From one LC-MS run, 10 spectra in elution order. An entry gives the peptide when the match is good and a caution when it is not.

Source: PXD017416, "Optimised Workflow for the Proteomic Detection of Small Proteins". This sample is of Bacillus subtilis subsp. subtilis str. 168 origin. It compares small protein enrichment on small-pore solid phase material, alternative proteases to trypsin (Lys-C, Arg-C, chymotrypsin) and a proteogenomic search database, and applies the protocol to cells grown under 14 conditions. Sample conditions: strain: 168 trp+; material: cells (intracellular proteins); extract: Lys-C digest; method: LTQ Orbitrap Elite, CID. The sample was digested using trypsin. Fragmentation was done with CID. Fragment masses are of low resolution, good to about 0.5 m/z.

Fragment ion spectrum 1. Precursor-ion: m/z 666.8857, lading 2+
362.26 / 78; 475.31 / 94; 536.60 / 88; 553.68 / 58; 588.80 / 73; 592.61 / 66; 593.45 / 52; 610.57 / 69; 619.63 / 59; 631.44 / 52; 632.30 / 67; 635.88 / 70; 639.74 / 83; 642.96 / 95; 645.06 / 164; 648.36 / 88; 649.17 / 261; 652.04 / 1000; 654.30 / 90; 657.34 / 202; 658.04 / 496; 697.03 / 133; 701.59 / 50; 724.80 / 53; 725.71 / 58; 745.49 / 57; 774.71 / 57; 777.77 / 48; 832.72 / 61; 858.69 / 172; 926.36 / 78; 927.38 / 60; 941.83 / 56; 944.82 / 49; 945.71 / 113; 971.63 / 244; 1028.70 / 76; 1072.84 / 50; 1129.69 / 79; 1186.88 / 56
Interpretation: (+26)-SFQSRLLLGTGK (85%)
Peak labels: [(658.04, "precursor-H2O++"), (971.63, "b(8)"), (858.69, "b(7)"), (475.31, "y(5)"), (1129.69, "b(10)"), (362.26, "y(4)"), (1028.70, "b(9)"), (610.57, "y(11)++"), (632.30, "b(5)"), (745.49, "b(6)"), (701.59, "y(7)"), (1072.84, "y(10)")]

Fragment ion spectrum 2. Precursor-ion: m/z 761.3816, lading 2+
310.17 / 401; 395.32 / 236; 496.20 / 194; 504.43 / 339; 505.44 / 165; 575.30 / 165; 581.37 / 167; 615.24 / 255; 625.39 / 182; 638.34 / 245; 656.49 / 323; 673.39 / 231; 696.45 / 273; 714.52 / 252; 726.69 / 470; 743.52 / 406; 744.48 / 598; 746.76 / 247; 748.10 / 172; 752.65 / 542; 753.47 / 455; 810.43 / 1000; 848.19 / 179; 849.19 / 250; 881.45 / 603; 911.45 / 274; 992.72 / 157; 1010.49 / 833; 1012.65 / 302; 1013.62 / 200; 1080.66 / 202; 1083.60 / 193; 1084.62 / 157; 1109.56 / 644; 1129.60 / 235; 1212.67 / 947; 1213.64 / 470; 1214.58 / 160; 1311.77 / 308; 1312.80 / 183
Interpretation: (+26)-AIVEATTHFTDYK (50%)
Peak labels: [(810.43, "y(6)"), (1212.67, "y(10) or b(11)"), (752.65, "precursor-H2O++"), (310.17, "y(2) or b(3)"), (656.49, "y(11)++"), (1311.77, "y(11)"), (1012.65, "y(8)"), (911.45, "y(7)"), (673.39, "y(5)"), (1013.62, "y(8) iso1"), (1083.60, "y(9)"), (1312.80, "y(11) iso1"), (1084.62, "y(9) iso1")]

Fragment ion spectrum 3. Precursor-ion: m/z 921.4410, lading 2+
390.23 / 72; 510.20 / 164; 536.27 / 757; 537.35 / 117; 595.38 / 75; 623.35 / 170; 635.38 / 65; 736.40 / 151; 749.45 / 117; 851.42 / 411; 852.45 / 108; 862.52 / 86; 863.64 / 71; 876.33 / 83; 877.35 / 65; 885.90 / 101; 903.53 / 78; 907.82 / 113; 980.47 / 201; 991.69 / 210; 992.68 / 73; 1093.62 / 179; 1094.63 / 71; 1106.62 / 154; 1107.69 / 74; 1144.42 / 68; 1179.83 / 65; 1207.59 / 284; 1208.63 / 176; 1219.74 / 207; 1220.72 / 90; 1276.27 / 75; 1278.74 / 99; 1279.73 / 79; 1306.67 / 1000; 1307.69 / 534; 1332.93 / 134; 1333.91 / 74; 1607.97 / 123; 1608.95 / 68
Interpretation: (+26)-HAC(cam)DILDELNVPYEK (85%)
Peak labels: [(1306.67, "b(11)"), (536.27, "y(4)"), (1307.69, "b(11) iso1"), (851.42, "b(7)"), (1207.59, "b(10)"), (991.69, "y(8)"), (1219.74, "y(10)"), (980.47, "b(8)"), (1093.62, "b(9)"), (1208.63, "b(10) iso1"), (623.35, "b(5)"), (510.20, "b(4)"), (1106.62, "y(9)"), (736.40, "b(6)"), (1332.93, "y(11)"), (1607.97, "y(13)"), (749.45, "y(6)"), (537.35, "y(4) iso1"), (852.45, "b(7) iso1"), (1278.74, "a(11)"), (1220.72, "y(10) iso1"), (862.52, "y(7)"), (595.38, "a(5)"), (1333.91, "y(11) iso1"), (1107.69, "y(9) iso1"), (992.68, "y(8) iso1"), (1094.63, "b(9) iso1"), (1608.95, "y(13) iso1"), (635.38, "y(5)")]

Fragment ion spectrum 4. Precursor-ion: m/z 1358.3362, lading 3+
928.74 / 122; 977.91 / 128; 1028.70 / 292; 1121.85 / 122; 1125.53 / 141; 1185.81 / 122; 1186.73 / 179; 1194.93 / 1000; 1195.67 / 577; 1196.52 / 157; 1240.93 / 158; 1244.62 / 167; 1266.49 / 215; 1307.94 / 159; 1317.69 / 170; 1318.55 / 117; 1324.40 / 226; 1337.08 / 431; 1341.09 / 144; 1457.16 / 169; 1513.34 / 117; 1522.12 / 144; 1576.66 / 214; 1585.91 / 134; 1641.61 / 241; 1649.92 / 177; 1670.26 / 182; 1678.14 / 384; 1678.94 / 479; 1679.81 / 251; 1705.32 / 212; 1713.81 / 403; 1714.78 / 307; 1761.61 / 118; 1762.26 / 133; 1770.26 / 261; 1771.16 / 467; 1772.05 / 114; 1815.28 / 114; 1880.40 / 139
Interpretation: LYTGVLAGEQEYNFVPHVTVGQ(deam)NLSDDEHSDVLGQLK (35%) / LYTGVLAGEQEYNFVPHVTVGQN(deam)LSDDEHSDVLGQLK (35%) / LYTGVLAGEQEYNFVPHVTVGQNLSDDEHSDVLGQ(deam)LK (5%)
Too few site-determining ions to place the modification firmly.
Peak labels, taking the likeliest candidate: [(1713.81, "y(31)++"), (1678.14, "y(30)++"), (1028.70, "y(19)++"), (1576.66, "y(28)-H2O++"), (1649.92, "y(29)++"), (1457.16, "y(26)++"), (1240.93, "y(11)"), (1585.91, "b(14)"), (928.74, "y(17)++"), (1761.61, "y(32)-H2O++"), (1815.28, "b(33)++")]

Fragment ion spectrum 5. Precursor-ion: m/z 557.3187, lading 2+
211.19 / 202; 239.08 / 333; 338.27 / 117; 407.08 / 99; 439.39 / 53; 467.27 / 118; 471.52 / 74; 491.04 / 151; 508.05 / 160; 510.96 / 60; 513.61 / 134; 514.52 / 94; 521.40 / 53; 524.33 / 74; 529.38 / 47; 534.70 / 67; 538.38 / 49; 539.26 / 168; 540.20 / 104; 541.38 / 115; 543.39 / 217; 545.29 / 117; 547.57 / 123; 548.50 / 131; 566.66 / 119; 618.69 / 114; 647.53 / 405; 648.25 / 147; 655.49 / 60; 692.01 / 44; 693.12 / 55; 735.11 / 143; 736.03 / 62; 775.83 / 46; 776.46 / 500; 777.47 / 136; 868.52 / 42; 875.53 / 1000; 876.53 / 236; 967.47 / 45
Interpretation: (+26)-VLVEGVNMVK (75%)
Peak labels: [(875.53, "y(8)"), (776.46, "y(7)"), (647.53, "y(6)"), (239.08, "b(2)"), (876.53, "y(8) iso1"), (211.19, "a(2)"), (777.47, "y(7) iso1"), (548.50, "precursor-H2O++"), (467.27, "b(4)"), (338.27, "b(3)"), (524.33, "b(5)"), (439.39, "a(4)"), (967.47, "b(9)"), (868.52, "b(8)")]

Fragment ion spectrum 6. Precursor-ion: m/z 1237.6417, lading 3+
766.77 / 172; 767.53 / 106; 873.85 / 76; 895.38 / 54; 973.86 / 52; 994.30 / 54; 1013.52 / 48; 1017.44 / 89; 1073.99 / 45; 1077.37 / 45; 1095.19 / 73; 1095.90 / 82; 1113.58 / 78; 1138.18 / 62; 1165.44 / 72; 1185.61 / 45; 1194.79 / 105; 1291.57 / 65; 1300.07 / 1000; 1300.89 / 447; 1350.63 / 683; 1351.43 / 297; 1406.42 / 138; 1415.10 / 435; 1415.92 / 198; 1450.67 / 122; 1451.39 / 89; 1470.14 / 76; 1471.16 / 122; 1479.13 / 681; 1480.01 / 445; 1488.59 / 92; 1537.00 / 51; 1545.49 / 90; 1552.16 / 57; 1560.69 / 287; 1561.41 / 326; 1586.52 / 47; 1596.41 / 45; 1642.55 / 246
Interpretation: VTVEYYGAQTPLNQLSSIN(deam)VPEARMLVITPYDK (30%)
Peak labels: [(1300.07, "y(23)++"), (1350.63, "y(24)++"), (1479.13, "y(27)++"), (1415.10, "y(25)++"), (1560.69, "y(28)++"), (766.77, "y(13)++"), (1450.67, "y(26)++"), (1488.59, "b(27)++"), (1017.44, "y(18)++"), (1095.19, "y(29)+++"), (994.30, "b(9)-NH3"), (1586.52, "b(29)-H2O++"), (1073.99, "y(19)++")]

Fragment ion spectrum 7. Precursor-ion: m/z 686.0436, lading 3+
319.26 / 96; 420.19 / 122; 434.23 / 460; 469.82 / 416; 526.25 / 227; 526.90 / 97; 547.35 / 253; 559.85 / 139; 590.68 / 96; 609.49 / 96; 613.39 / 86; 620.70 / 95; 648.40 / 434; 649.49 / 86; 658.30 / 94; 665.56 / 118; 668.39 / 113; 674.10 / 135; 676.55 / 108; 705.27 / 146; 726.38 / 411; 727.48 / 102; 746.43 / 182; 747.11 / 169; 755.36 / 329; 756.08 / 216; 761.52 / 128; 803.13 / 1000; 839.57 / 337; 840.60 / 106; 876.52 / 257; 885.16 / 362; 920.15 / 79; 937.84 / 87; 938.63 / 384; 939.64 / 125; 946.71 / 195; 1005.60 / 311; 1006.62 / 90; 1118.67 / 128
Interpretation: (cam)-VIDNNIIVLEDLTLDTAK (40%) / VID(cam)NNIIVLEDLTLDTAK (20%)
Too few site-determining ions to place the modification firmly.
Peak labels, taking the likeliest candidate: [(803.13, "b(14)-H2O++"), (434.23, "y(4)"), (648.40, "y(6)"), (469.82, "b(8)++"), (726.38, "b(6)"), (938.63, "b(8)"), (885.16, "y(16)-H2O++"), (839.57, "b(7)"), (755.36, "b(13)++"), (1005.60, "y(9)"), (876.52, "y(8)"), (547.35, "y(5)"), (526.25, "b(9)++"), (946.71, "b(17)-H2O++"), (746.43, "b(13)-H2O++"), (705.27, "b(12)++"), (559.85, "y(10)++"), (761.52, "y(7)"), (1118.67, "y(10)"), (939.64, "b(8) iso1"), (840.60, "b(7) iso1"), (727.48, "b(6) iso1"), (319.26, "y(3)"), (609.49, "y(11)++"), (1006.62, "y(9) iso1"), (649.49, "y(6) iso1"), (613.39, "b(5)"), (920.15, "b(16)++")]

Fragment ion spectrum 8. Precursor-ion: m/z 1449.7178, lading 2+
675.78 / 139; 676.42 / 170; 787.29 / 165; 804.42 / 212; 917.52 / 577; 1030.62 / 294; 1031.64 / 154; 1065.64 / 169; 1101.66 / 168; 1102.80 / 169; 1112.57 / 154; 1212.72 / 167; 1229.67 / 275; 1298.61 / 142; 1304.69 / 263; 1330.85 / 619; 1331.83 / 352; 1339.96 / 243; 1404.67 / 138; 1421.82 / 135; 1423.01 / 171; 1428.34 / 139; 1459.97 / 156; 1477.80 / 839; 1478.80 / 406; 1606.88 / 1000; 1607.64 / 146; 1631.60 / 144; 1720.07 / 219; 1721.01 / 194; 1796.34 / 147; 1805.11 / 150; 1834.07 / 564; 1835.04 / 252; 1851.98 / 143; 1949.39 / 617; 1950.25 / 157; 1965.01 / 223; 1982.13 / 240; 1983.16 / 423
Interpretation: GYAVGQFNLN(deam)NLEFTQAILQAAEEEK (70%) / GYAVGQFNLNN(deam)LEFTQAILQAAEEEK (20%)
Too few site-determining ions to place the modification firmly.
Peak labels, taking the likeliest candidate: [(1606.88, "y(14)"), (1477.80, "y(13)"), (1330.85, "y(12)"), (917.52, "y(8)"), (1834.07, "y(16)"), (1478.80, "y(13) iso1"), (1331.83, "y(12) iso1"), (1030.62, "y(9)"), (1229.67, "y(11)"), (1835.04, "y(16) iso1"), (1339.96, "y(24)++"), (1982.13, "b(18)"), (1965.01, "b(18)-NH3"), (1720.07, "y(15)"), (804.42, "y(7)"), (1721.01, "y(15) iso1"), (676.42, "y(6)"), (1065.64, "b(10)"), (1101.66, "y(10)"), (1212.72, "y(11)-NH3"), (1851.98, "b(17)-NH3"), (1404.67, "b(13)-NH3"), (1421.82, "b(13)")]

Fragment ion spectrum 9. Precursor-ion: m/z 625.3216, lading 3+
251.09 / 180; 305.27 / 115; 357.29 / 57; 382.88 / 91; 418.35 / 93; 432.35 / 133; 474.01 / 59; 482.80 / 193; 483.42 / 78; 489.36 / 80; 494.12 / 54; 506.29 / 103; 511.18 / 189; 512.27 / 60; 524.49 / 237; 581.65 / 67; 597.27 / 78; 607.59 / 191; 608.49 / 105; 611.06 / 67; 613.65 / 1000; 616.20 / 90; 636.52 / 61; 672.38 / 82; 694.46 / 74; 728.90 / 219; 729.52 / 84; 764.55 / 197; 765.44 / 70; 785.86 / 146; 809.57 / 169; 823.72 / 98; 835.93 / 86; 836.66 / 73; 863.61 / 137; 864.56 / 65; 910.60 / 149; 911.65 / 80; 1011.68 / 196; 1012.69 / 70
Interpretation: (+26)-LADYFQVTTDYLLTGK (75%)
Peak labels: [(524.49, "b(9)-H2O++"), (728.90, "b(12)++"), (764.55, "b(6)"), (1011.68, "y(9)"), (482.80, "b(8)++"), (809.57, "y(7)"), (910.60, "y(8)"), (785.86, "b(13)++"), (863.61, "b(7)"), (432.35, "b(7)++"), (305.27, "y(3)"), (506.29, "y(9)++"), (823.72, "y(14)-H2O++"), (418.35, "y(4)"), (382.88, "b(6)++"), (835.93, "b(14)++"), (672.38, "b(11)++"), (489.36, "b(4)"), (911.65, "y(8) iso1"), (694.46, "y(6)"), (1012.69, "y(9) iso1"), (765.44, "b(6) iso1"), (611.06, "y(11)-H2O++"), (636.52, "b(5)"), (474.01, "b(8)-H2O++")]

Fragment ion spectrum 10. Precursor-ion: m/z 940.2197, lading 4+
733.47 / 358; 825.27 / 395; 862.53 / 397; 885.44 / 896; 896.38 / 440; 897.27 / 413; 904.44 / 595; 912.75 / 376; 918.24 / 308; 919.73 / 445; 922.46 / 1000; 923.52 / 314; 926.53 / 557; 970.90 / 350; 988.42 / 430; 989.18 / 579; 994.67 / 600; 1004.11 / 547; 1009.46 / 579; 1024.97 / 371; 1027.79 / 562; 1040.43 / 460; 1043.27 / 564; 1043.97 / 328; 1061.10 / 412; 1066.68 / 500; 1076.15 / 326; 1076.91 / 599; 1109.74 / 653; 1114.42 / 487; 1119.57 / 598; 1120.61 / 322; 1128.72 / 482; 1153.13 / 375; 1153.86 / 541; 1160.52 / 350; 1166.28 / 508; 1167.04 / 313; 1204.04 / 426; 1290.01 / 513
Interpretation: unknown